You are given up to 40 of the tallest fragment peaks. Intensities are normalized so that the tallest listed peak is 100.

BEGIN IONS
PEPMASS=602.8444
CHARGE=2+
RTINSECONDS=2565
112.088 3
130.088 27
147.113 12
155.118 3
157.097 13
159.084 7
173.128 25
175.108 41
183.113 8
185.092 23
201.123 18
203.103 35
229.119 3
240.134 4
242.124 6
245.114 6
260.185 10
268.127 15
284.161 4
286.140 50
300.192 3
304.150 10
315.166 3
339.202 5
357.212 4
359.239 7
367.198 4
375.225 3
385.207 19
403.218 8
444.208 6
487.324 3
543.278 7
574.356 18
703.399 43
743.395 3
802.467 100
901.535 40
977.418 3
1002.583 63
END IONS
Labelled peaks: y1+ at 147.113, y4+ at 487.324, y5+ at 574.356, y6+ at 703.399, y7+ at 802.467, y8+ at 901.535, y9+ at 1002.583, b2+ at 203.103, b3+ at 304.150, b4+ at 403.218, y1-NH3+ at 130.088, b2-H2O+ at 185.092, b3-H2O+ at 286.140, b4-H2O+ at 385.207, a2+ at 175.108, a4+ at 375.225, internal-TV-CO at 173.128, internal-TV-H2O at 183.113, internal-TV at 201.123, internal-VE at 229.119, internal-TVV at 300.192, internal-SQV at 315.166, internal-VESQ at 444.208
What it could be:
- TTTVVESQVIK, probability 0.99
Calculated mass: 1203.6711 Da
Mass error: +2.6 ppm
Cleavages seen: 7 of 10
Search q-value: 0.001
Order not fixed by the main ion series: Q8-I10

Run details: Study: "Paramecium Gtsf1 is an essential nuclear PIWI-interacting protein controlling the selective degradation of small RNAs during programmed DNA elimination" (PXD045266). The sample is from Paramecium triaurelia. The study asks how germline-specific scnRNAs are selected during programmed DNA elimination in Paramecium and identifies Gtsf1 as a Ptiwi09 partner. For the proteomics, 3xFLAG-Ptiwi09-expressing cells and non-transformed control cells near the onset of autogamy were used for anti-FLAG immunoprecipitation. Co-purified proteins were compared by label-free MS: four Ptiwi09 IP replicates against two control IP replicates. Conditions of this sample: strain: 51; material: whole cells; time: about 1.5 h before onset of autogamy; extract: anti-FLAG immunoprecipitation. Protein digestion was performed with trypsin. Instrument of acquisition: LTQ Orbitrap Elite.